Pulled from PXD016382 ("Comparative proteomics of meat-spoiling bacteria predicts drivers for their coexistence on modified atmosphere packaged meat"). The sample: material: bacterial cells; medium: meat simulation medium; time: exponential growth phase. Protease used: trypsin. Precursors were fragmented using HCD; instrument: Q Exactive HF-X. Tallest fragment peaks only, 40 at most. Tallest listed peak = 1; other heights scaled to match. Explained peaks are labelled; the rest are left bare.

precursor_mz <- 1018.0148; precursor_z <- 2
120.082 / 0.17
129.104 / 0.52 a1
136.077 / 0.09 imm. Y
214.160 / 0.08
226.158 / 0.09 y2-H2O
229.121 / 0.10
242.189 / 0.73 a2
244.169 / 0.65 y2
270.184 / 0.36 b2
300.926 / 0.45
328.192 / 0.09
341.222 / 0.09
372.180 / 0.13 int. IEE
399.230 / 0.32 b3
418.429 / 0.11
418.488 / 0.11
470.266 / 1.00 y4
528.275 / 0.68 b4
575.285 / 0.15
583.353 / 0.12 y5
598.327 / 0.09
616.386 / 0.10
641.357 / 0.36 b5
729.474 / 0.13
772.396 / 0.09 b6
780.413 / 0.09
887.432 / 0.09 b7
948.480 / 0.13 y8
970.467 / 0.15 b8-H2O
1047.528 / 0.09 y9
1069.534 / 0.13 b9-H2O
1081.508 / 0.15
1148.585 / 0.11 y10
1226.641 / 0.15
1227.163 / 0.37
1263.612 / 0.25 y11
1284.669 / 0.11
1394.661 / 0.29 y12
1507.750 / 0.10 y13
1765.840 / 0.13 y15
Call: [Carbamidomethyl]-VIEELMDTVDSYIPEPK (favoured)